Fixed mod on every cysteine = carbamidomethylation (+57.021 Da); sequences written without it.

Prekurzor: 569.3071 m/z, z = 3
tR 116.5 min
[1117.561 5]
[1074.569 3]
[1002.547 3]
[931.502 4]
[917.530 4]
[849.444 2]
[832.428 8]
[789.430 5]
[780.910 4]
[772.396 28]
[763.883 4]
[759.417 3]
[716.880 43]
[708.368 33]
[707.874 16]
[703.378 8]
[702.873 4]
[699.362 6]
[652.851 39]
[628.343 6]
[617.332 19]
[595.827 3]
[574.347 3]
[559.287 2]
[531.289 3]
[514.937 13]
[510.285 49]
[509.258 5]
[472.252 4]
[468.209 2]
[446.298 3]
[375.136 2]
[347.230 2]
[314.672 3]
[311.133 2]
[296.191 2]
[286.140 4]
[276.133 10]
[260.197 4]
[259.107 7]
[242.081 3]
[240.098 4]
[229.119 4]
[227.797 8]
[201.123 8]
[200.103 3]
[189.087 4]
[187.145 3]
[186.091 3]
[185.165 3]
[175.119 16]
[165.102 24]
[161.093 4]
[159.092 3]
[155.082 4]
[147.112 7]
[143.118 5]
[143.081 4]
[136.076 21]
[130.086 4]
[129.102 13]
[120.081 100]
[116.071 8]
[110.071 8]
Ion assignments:
147.11 y1
260.20 y2
347.23 y3
446.30 y4
789.43 y7
917.53 y8
595.83 y10^2+
702.87 y12^2+
759.42 y13^2+
189.09 b2
129.10 y1-H2O
130.09 y1-NH3
161.09 a2
Leading candidate: STIVDCLKDLDVSIK [strong, 90%]
Modified residues: only the fixed ones
Chemical formula: C73H128N18O26S
Calculated mass: 1704.8968 Da
Precursor mass error: +1.6 ppm
Intensity explained: 10%
Bond coverage: 9 of 14
Residues the ladder does not order: S1-T2, V4-D5, C6-L7, D9-D11

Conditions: Sample: Mus musculus. The sample was digested using trypsin. Instrument: Orbitrap Exploris 480 (fragmentation by HCD).